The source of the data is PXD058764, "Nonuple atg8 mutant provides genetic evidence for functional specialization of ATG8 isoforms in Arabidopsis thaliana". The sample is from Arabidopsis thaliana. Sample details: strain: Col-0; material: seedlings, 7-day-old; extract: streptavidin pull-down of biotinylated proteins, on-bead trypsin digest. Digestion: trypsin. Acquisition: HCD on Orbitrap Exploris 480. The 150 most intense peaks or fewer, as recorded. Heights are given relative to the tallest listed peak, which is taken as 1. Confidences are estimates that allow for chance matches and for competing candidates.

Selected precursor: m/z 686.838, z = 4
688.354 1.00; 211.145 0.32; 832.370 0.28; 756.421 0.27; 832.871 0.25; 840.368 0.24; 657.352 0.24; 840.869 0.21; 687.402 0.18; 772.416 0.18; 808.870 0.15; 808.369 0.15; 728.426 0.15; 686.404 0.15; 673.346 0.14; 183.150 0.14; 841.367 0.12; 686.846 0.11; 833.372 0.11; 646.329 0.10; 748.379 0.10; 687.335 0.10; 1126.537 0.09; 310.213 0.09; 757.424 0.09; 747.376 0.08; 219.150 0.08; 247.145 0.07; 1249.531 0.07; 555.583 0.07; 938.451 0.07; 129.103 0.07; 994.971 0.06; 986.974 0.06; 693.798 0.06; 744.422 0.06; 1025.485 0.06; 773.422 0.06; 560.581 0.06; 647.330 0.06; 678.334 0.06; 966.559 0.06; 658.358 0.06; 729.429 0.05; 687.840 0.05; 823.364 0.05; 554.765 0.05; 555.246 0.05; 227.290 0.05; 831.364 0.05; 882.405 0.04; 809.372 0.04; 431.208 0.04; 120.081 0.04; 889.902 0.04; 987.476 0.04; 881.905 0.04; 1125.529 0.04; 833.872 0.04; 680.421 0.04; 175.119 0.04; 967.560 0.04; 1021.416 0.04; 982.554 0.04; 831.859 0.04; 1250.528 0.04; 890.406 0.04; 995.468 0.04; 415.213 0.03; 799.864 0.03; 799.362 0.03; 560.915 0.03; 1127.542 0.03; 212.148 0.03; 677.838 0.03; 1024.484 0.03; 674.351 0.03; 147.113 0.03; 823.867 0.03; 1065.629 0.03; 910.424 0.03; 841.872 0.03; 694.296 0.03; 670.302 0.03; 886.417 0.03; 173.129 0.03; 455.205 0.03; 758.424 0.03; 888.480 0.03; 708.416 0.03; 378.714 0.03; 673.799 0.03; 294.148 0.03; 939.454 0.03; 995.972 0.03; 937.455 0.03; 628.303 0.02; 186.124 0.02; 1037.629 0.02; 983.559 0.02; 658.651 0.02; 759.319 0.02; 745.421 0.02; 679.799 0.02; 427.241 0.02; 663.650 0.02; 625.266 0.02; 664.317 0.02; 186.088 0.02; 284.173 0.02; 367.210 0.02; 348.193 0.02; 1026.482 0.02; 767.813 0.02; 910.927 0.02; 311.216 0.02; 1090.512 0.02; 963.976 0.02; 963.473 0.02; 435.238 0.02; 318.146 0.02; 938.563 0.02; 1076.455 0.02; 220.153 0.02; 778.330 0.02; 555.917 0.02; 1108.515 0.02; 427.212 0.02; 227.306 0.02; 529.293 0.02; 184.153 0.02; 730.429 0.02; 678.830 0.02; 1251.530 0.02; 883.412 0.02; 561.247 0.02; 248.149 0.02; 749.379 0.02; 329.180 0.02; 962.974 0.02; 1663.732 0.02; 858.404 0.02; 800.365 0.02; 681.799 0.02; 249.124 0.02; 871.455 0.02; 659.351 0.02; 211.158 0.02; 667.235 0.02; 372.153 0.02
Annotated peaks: 147.113 = y1; 294.148 = y2; 431.208 = y3; 681.799 = y11++; 840.368 = y14++; 560.581 = y14+++; 889.902 = y15++; 994.971 = y17++; 663.650 = y17+++; 529.293 = b5; 657.352 = b7; 329.180 = b7++; 756.421 = b8; 378.714 = b8++; 427.241 = b9++; 966.559 = b10; 1065.629 = b11; 129.103 = y1-H2O; 367.210 = y3-CH4SO; 808.369 = y14-CH4SO++; 831.364 = y14-H2O++; 962.974 = y17-CH4SO++; 728.426 = a8; 938.563 = a10; 1037.629 = a11; 686.846 = precursor++++; 310.213 = int VPL; 318.146 = int PGY; 455.205 = int PGYH; 311.216 = int VPL isotope; 560.915 = y14+++ isotope; 561.247 = y14+++ 2nd isotope; 658.358 = b7 isotope; 729.429 = a8 isotope; 730.429 = a8 2nd isotope; 757.424 = b8 isotope; 758.424 = b8 2nd isotope; 808.870 = y14-CH4SO++ isotope; 809.372 = y14-CH4SO++ 2nd isotope; 831.859 = y14-H2O++ isotope; 840.869 = y14++ isotope; 841.367 = y14++ 2nd isotope; 841.872 = y14++ 3rd isotope; 890.406 = y15++ isotope; 963.473 = y17-CH4SO++ isotope; 963.976 = y17-CH4SO++ 2nd isotope; 967.560 = b10 isotope; 995.468 = y17++ isotope; 995.972 = y17++ 2nd isotope
Peptide call: RIMGAAGVPLVPGYHGHEQDIDHM[Oxidation]K (confidence 0.90)
Molecular formula: C119H186N36O35S2 | Cleavages seen: 10 of 24 | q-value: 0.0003 | Measured neutral mass: 2743.323 Da